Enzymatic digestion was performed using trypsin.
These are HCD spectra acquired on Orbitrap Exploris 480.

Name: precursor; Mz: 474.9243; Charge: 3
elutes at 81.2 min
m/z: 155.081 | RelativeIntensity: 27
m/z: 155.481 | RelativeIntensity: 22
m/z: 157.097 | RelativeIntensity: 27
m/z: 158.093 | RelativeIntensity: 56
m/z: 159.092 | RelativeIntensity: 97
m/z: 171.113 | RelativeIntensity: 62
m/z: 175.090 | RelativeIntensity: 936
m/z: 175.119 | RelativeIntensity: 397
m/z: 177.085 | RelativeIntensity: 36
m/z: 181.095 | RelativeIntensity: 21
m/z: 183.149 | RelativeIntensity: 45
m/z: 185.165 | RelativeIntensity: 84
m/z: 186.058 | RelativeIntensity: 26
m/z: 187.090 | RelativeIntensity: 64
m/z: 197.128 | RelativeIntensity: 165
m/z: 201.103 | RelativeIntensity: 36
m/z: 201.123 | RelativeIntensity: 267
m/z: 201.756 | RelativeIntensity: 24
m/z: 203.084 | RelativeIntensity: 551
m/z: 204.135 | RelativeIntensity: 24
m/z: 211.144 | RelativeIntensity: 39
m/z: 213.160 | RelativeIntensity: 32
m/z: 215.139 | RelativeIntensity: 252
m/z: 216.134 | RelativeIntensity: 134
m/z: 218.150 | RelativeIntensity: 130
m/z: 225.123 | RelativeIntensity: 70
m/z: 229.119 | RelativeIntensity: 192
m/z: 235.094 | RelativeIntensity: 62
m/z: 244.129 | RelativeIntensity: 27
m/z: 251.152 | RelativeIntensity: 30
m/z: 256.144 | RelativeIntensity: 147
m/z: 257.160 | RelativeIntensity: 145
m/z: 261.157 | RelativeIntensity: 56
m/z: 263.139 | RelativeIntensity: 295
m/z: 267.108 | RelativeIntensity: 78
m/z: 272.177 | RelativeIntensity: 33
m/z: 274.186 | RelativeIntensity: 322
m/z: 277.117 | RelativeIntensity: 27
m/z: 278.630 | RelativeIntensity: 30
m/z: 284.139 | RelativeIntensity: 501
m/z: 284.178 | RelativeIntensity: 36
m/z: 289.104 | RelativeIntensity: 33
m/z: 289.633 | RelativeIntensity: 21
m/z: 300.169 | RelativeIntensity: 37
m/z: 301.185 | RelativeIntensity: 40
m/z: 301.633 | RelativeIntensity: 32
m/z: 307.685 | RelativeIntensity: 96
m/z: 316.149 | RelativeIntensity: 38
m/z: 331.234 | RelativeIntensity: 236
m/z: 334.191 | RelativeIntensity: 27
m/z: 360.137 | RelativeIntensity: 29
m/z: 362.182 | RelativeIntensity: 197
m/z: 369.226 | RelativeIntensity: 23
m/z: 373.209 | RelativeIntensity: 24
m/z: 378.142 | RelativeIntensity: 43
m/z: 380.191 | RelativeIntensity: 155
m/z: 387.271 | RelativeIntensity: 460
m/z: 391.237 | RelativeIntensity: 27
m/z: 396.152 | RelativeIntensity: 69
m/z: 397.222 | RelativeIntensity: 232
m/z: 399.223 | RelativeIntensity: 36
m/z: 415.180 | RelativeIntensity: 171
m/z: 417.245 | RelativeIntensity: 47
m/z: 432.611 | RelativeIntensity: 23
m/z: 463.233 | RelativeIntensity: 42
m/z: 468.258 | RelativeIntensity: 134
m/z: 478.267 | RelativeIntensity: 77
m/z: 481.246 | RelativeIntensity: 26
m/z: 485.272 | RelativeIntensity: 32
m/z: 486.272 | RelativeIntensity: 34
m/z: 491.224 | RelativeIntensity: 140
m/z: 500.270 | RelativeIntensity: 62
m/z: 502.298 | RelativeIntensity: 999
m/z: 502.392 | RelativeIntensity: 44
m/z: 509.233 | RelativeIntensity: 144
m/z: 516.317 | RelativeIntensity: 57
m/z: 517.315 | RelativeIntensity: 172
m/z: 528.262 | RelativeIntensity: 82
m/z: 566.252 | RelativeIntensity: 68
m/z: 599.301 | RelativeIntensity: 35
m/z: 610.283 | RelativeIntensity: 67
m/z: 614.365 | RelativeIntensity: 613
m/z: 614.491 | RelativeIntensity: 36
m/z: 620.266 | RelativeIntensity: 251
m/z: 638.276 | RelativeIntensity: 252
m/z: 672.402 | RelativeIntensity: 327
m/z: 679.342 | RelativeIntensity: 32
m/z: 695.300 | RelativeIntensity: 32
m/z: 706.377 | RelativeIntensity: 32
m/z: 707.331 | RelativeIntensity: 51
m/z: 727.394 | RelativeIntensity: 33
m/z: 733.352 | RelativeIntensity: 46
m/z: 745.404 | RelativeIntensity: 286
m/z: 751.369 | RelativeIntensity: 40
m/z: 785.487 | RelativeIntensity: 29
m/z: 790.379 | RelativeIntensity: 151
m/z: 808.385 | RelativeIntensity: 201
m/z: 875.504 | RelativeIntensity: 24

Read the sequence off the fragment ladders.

Taking the precursor at m/z 474.9243 with its charge of 3+, we get a neutral mass of 1421.751 Da.

In the y series, reading runs from the C-terminus and begins at water plus a proton (19.018):
y1 175.119: +156.101 = R
y2 274.186: +99.067 = V
y3 387.271: +113.085 = L/I
y4 502.298: +115.027 = D
y6 672.402: +170.104 = a gap that fits A + V, or G + L/I (order open)
y7 785.487: +113.085 = L/I
Delta (MH+ - last y): 637.27 = unidentified residues

b ladder (N-terminus first), start = proton (1.007):
b ion 380.191: +379.184 = unidentified residues
b ion 509.233: +129.042 = E
b ion 638.276: +129.043 = E
b ion 751.369: +113.093 = L/I
b ion 808.385: +57.016 = G

From b 808.385, y 502.298 and the neutral mass: 113.08 = L/I

That gives <gap 379.184>EELGLDLVR; these steps do not settle the rest. Each L may be isoleucine.

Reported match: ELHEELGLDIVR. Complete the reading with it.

- ELH: calculated 379.186, observed 379.184
Calculated mass 1421.751 Da; observed 1421.751 Da.

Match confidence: 99%
Marked peaks: 158.093: y1-NH3 | 175.119: y1 | 215.139: a2 | 225.123: b2-H2O | 257.160: y2-NH3 | 274.186: y2 | 362.182: b3-H2O | 378.142: internal HEE-H2O | 380.191: b3 | 387.271: y3 | 396.152: internal HEE | 399.223: internal LGLD | 485.272: y4-NH3 | 491.224: b4-H2O | 502.298: y4 | 509.233: b4 | 610.283: a5 | 620.266: b5-H2O | 638.276: b5 | 672.402: y6 | 733.352: b6-H2O | 751.369: b6 | 785.487: y7 | 790.379: b7-H2O | 808.385: b7
Probable co-eluting peptide: AMMPWIAK (2+, m/z 474.25): 203.084: b2 | 218.150: y2 | 331.234: y3 | 517.315: y4 | 614.365: y5 | 745.404: y6